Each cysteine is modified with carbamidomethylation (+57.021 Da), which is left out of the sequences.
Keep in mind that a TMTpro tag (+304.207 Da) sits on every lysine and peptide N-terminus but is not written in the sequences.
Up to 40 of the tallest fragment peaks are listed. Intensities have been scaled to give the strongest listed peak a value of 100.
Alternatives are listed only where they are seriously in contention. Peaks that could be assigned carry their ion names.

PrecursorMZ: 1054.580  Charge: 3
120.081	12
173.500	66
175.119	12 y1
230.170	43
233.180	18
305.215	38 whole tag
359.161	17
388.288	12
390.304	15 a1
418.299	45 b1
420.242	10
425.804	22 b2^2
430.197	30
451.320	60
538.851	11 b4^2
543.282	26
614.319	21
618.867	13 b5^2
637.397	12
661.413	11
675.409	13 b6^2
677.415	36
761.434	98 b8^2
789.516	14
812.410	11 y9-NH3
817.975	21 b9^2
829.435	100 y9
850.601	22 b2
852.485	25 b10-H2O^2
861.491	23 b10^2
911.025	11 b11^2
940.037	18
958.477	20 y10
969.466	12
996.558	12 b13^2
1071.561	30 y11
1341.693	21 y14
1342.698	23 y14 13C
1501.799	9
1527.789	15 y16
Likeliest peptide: LKPECLGDISVGNVLEPGAGAVMAR
ID confidence: 0.99
Next best: none
PTMs: only the fixed ones | Monoisotopic mass: 3160.7234 Da | Share of listed intensity explained: 58% | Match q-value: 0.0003 | Protein match: 3-ketoacyl-CoA thiolase A, peroxisomal (Acaa1a, P21775) | Residues: 88-112 | Measured neutral mass: 3160.718 Da | Stretches of unproven order: P3-E4, G7-D8, G12-N13, P17-A24

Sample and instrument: Organism of origin: Rattus norvegicus. Recorded for this sample: material: whole brain. The sample was digested using trypsin. Fragmentation by HCD; spectra measured on Orbitrap Fusion.